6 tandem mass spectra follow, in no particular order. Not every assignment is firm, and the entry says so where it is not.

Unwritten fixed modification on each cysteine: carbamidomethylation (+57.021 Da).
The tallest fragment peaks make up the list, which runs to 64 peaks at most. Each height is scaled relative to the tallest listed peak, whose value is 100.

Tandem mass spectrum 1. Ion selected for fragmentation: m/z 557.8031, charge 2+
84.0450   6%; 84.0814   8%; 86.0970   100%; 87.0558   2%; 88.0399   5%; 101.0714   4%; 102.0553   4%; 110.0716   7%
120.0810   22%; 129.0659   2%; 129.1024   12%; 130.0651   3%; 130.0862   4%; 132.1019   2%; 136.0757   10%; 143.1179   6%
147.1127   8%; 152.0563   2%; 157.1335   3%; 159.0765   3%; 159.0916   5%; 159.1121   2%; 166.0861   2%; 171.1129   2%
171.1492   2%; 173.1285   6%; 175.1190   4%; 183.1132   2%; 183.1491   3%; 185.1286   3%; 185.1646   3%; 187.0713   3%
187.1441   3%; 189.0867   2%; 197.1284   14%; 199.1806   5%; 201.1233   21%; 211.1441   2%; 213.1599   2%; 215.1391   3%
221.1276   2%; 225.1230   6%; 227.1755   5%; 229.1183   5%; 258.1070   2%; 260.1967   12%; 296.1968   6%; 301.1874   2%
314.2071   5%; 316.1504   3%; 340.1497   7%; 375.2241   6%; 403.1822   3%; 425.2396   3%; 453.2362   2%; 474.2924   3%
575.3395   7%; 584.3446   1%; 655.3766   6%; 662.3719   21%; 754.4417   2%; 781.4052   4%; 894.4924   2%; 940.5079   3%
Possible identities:
1. (-17.03)-QIDLSTVDLK (0.99)
Modified residues: cyclisation to pyroglutamate on the N-terminus | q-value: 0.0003 | Protein match: Mesencephalic astrocyte-derived neurotrophic factor (Manf, Q9CXI5) | Residues: 121-130
Annotation:
  84.0450 a(1)
  84.0814 imm. K-NH3
  86.0970 imm. L/I
  88.0399 imm. D
  101.0714 imm. Q
  129.1024 y(1)-H2O
  130.0862 y(1)-NH3
  147.1127 y(1)
  173.1285 internal LS-CO
  183.1132 internal LS-H2O
  189.0867 internal ST
  197.1284 a(2)
  201.1233 internal LS
  225.1230 b(2)
  229.1183 internal ID
  260.1967 y(2)
  316.1504 internal DLS
  340.1497 b(3)
  375.2241 y(3)
  403.1822 internal STVD
  425.2396 a(4)
  453.2362 b(4)
  474.2924 y(4)
  575.3395 y(5)
  662.3719 y(6)

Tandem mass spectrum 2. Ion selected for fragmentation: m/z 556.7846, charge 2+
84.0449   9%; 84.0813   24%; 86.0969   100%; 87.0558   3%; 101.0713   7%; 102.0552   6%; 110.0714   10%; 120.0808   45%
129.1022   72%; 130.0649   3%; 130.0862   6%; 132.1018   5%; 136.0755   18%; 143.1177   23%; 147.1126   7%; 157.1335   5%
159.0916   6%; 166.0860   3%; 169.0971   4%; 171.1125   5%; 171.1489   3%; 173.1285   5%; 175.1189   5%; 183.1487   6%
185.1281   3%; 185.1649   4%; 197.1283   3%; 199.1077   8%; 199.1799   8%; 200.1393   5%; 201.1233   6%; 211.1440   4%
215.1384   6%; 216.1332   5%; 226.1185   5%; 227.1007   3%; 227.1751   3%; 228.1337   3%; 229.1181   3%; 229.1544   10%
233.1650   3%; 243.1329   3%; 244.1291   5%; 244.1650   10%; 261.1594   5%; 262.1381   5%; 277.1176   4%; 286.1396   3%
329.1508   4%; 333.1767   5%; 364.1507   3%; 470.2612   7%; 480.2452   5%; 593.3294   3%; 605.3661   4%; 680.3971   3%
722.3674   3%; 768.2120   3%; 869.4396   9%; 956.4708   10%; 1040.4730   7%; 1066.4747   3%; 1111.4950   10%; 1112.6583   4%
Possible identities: no confident match

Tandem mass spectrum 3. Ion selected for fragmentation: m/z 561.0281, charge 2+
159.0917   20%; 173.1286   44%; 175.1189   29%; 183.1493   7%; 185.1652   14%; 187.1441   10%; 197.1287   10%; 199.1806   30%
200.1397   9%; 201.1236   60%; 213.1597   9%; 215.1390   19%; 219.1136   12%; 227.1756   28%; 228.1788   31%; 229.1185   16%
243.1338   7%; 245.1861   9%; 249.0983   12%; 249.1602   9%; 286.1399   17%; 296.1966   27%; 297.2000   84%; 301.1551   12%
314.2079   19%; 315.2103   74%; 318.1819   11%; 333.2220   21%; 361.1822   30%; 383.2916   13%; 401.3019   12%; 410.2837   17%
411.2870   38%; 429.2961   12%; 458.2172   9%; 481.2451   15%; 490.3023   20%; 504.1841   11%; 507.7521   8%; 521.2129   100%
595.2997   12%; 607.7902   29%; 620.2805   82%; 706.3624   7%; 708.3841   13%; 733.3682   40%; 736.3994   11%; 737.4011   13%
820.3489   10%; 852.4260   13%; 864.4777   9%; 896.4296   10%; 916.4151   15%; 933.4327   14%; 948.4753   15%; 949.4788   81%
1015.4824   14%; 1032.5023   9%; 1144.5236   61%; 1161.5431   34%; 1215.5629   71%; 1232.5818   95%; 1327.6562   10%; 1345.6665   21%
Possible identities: no confident match

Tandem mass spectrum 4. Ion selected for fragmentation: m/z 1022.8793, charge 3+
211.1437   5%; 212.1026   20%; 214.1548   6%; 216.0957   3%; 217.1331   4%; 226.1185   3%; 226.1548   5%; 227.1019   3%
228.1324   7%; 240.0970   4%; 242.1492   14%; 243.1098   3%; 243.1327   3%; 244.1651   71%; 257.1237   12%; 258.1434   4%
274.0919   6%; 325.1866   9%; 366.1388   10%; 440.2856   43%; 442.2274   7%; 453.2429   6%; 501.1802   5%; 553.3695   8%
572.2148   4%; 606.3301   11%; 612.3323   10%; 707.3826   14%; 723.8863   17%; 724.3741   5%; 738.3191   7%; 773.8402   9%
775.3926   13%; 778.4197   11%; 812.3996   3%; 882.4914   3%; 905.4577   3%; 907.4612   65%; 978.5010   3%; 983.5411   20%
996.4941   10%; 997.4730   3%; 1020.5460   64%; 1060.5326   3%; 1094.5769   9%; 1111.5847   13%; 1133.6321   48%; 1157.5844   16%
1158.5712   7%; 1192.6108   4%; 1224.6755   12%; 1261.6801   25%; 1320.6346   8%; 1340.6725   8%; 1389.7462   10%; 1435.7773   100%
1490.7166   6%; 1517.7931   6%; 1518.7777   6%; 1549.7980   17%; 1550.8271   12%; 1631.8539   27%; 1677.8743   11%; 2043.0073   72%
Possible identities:
1. HGLANLTAELLQQGANPNLQTEEALPVPK (0.99)
Modified residues: none | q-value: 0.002 | Protein match: Rabankyrin-5 (Ankfy1, Q810B6) | Residues: 501-529
Annotation:
  211.1437 internal LP
  212.1026 internal NP
  214.1548 internal LQ-CO
  226.1548 y(2)-H2O
  228.1324 internal NL
  242.1492 internal LQ
  243.1098 internal GAN
  243.1327 internal EL
  244.1651 y(2)
  257.1237 internal QQ
  325.1866 internal PNL
  440.2856 y(4)
  453.2429 internal PNLQ
  553.3695 y(5)
  606.3301 b(6)
  707.3826 b(7)
  723.8863 b(14)^2
  778.4197 b(8)
  882.4914 y(8)
  907.4612 b(9)
  983.5411 y(9)
  1020.5460 b(10)
  1094.5769 y(10)-NH3
  1133.6321 b(11)
  1157.5844 b(22)^2
  1224.6755 y(11)
  1261.6801 b(12)
  1389.7462 b(13)
  1435.7773 y(13)
  1517.7931 b(15)
  1631.8539 b(16)
  1677.8743 y(16)

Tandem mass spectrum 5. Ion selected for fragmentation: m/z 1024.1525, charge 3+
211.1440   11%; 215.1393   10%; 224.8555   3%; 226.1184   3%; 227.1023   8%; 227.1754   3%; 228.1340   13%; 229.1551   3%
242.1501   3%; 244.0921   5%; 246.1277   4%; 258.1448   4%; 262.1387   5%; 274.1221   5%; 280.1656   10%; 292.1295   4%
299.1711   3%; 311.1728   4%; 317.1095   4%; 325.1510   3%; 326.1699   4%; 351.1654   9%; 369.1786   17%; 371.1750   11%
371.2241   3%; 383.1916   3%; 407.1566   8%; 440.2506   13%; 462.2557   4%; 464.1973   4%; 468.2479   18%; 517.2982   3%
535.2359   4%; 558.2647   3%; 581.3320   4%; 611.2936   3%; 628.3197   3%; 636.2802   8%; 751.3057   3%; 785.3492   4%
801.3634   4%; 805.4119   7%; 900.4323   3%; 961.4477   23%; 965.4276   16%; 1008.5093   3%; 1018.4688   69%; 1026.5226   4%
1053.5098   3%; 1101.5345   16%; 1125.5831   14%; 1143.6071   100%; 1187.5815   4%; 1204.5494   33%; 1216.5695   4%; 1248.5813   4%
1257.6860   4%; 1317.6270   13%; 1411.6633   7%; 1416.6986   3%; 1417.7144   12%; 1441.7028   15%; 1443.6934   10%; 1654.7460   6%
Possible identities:
1. FSSHVSGTLGQFYQDVLWGPLDTADDSK (0.90)
Modified residues: none | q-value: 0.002 | Protein match: Inter-alpha-trypsin inhibitor heavy chain H4 (ITIH4, Q3T052) | Residues: 853-880
Annotation:
  299.1711 internal LGQ
  326.1699 internal PLD
  383.1916 internal GPLD
  407.1566 internal YQD
  464.1973 y(4)
  535.2359 y(5)
  558.2647 b(5)
  636.2802 y(6)
  751.3057 y(7)
  785.3492 b(8)-H2O
  961.4477 y(9)
  1018.4688 y(10)
  1101.5345 b(11)
  1204.5494 y(11)
  1248.5813 b(12)
  1317.6270 y(12)
  1411.6633 b(13)
  1416.6986 y(13)
  1654.7460 b(15)

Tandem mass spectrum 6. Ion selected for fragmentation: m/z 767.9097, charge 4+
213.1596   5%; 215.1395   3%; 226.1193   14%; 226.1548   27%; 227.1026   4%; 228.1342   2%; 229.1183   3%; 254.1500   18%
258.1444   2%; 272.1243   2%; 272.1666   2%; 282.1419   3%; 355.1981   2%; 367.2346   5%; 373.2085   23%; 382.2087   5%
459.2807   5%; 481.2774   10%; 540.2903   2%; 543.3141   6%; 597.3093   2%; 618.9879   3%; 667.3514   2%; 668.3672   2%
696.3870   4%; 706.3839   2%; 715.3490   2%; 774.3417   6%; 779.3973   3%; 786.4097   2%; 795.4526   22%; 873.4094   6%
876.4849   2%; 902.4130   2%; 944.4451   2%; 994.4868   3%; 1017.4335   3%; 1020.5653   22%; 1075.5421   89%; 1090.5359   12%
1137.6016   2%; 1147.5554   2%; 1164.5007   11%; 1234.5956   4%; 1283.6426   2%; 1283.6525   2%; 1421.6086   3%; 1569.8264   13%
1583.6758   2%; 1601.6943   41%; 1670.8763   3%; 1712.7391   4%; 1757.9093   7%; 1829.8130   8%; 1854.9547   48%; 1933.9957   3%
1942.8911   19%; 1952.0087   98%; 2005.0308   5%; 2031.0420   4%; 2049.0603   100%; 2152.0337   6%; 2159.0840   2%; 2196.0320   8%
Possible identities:
1. KWPQGVVPQPPPSTPATTEITTTPERPR (0.90)
Modified residues: none | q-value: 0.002 | Protein match: Multifunctional protein CAD (Cad, B2RQC6) | Residues: 1811-1838
Annotation:
  215.1395 internal IT
  226.1193 internal PQ
  227.1026 internal PE
  272.1666 y(2)
  382.2087 internal PQGV
  481.2774 internal PQGVV
  540.2903 b(4)
  597.3093 b(5)
  618.9879 y(17)^3
  696.3870 b(6)
  795.4526 b(7)
  1020.5653 b(9)
  1137.6016 y(21)^2
  1283.6525 y(11)-NH3
  1569.8264 y(14)
  1670.8763 y(15)
  1757.9093 y(16)
  1854.9547 y(17)
  1933.9957 y(18)-H2O
  1952.0087 y(18)
  2031.0420 y(19)-H2O
  2049.0603 y(19)
  2159.0840 y(20)-H2O

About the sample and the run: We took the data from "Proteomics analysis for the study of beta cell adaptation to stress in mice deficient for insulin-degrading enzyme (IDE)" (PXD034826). Species sampled: Mus musculus. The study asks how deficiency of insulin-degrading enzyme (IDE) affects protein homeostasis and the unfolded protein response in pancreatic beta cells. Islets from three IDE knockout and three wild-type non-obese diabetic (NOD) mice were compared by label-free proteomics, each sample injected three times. Protein cleavage by trypsin. Instrument of acquisition: timsTOF. Fragment m/z values are singly charged equivalents where a charge could be assigned, and as recorded otherwise.